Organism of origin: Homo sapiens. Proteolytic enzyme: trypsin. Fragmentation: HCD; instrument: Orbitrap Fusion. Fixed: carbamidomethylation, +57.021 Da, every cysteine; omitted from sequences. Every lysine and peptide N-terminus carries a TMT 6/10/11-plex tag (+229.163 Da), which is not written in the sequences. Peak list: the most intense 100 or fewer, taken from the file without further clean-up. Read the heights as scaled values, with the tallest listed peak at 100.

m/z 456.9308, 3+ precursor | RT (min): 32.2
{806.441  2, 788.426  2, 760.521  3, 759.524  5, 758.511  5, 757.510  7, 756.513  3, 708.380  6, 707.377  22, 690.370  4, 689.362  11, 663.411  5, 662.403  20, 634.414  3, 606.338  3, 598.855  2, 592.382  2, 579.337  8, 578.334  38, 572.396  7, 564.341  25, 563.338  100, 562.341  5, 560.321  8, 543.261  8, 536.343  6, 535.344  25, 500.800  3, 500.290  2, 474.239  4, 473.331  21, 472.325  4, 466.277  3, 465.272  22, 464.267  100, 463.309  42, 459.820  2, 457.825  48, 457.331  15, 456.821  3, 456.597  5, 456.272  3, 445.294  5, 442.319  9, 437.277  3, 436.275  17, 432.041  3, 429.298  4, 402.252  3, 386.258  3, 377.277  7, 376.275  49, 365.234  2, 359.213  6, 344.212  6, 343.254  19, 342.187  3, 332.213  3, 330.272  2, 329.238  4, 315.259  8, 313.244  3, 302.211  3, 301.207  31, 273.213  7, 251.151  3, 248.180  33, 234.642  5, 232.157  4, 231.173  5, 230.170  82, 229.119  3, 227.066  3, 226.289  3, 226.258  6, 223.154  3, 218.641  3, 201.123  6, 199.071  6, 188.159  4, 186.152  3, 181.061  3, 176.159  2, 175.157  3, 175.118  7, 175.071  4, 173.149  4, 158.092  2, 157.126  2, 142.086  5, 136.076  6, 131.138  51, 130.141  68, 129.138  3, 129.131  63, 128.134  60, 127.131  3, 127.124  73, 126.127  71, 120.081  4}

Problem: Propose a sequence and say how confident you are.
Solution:
- AYVVEDSK: confident

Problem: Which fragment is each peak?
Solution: 126.13 tag reporter, 127.12 tag reporter, 127.13 tag reporter, 128.13 tag reporter, 129.13 tag reporter, 129.14 tag reporter, 130.14 tag reporter, 131.14 tag reporter, 136.08 Y immonium, 201.12 int(VE-CO), 223.15 y2-H2O++, 229.12 int(VE), 230.17 cleaved tag, 231.17 cleaved tag iso1, 232.16 y2++, 273.21 a1, 301.21 b1, 302.21 b1 iso1, 376.28 y1, 377.28 y1 iso1, 436.28 a2, 437.28 a2 iso1, 445.29 y2-H2O, 463.31 y2, 464.27 b2, 465.27 b2 iso1, 466.28 b2 iso2, 535.34 a3, 536.34 a3 iso1, 560.32 y3-H2O, 563.34 b3, 564.34 b3 iso1, 578.33 y3, 579.34 y3 iso1, 634.41 a4, 662.40 b4, 663.41 b4 iso1, 689.36 y4-H2O, 690.37 y4-H2O iso1, 707.38 y4, 708.38 y4 iso1, 788.43 y5-H2O, 806.44 y5

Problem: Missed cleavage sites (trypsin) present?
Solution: There are none.